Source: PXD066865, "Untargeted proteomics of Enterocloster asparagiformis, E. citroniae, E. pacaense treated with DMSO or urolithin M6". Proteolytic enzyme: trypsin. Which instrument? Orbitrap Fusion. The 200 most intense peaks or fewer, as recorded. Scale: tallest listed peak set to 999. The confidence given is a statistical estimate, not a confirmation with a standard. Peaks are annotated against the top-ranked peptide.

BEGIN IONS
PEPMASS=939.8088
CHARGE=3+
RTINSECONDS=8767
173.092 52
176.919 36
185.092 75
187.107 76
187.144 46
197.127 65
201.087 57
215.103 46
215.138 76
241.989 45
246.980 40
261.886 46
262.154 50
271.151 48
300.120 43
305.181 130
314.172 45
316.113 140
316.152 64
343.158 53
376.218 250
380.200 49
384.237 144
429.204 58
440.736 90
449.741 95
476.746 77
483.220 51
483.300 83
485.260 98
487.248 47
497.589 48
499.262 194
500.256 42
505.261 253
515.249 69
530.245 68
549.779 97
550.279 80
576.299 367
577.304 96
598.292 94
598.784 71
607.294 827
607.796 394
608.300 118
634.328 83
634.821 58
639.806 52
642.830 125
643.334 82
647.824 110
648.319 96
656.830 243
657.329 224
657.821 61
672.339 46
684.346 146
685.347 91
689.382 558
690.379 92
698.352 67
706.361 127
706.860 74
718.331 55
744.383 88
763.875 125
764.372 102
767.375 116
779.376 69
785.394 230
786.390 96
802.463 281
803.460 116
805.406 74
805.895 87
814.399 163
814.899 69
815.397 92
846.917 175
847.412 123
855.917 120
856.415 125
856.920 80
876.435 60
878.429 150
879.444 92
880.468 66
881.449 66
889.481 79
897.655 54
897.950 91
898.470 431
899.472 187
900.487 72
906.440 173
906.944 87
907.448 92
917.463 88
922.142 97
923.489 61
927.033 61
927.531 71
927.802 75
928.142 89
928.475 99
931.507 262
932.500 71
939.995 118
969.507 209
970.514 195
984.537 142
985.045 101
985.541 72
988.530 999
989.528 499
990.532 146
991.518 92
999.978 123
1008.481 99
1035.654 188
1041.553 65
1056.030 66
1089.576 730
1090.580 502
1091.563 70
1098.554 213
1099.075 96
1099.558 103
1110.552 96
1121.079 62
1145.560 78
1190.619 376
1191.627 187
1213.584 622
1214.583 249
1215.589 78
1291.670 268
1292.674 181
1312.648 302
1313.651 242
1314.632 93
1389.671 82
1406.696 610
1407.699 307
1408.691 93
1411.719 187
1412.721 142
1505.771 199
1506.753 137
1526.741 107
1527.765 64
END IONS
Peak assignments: internal-AE-CO (173.09); internal-DV-CO (187.11); internal-TL-CO (187.14); internal-TL-H2O (197.13); internal-AE (201.09); internal-DV (215.10); internal-TL (215.14); b2 (271.15); y3 (305.18); internal-LAE (314.17); internal-AED (316.11); internal-VDT (316.15); y4 (376.22); b3 (384.24); b8-H2O++ (440.74); b8++ (449.74); b9-NH3++ (476.75); b9++ (485.26); y5-H2O (487.25); b4 (499.26); y5 (505.26); b10++ (549.78); b10++ iso1 (550.28); y6 (576.30); y6 iso1 (577.30); b11-H2O++ (598.29); b11-NH3++ (598.78); b11++ (607.29); b11++ iso1 (607.80); b11++ iso2 (608.30); b12-H2O++ (647.82); b12++ (656.83); b12++ iso1 (657.33); b6 (684.35); b6 iso1 (685.35); y7 (689.38); b13++ (706.36); b13++ iso1 (706.86); y15-H2O++ (744.38); b14++ (763.88); b14++ iso1 (764.37); b7-H2O (767.38); b7 (785.39); y8 (802.46); y8 iso1 (803.46); b15-NH3++ (805.90); b15++ (814.40); b15++ iso1 (814.90); b15++ iso2 (815.40); b16-H2O++ (855.92); b16-H2O++ iso1 (856.42); b16-H2O++ iso2 (856.92); b8-H2O (880.47); b8-NH3 (881.45); b8 (898.47); b8 iso1 (899.47); b17-H2O++ (906.44); b17-H2O++ iso1 (906.94); b17-H2O++ iso2 (907.45); y9 (931.51); b9 (969.51); b9 iso1 (970.51); y10 (988.53); y10 iso1 (989.53); y10 iso2 (990.53); b19++ (1008.48); y11 (1089.58); y11 iso1 (1090.58); b10 (1098.55); b10 iso1 (1099.56); y12 (1190.62); y12 iso1 (1191.63); b11 (1213.58); b11 iso1 (1214.58); b11 iso2 (1215.59); y13 (1291.67); y13 iso1 (1292.67); b12 (1312.65); b12 iso1 (1313.65); y14-NH3 (1389.67); y14 (1406.70); y14 iso1 (1407.70); y14 iso2 (1408.69); b13 (1411.72); b13 iso1 (1412.72); y15 (1505.77); b14 (1526.74)
Candidates:
  NRLN[+0.9840]GQTLAEDVVDTTTGEILAEAGTK: 0.98
Calculated mass: 2816.4040 Da
Precursor error: +0.2 ppm
Bond coverage: 22 of 26
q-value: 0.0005
Protein: DNA-directed RNA polymerase (rpoB, C0D8B7)
Protein positions: 271-297
Taxon: [Clostridium] asparagiforme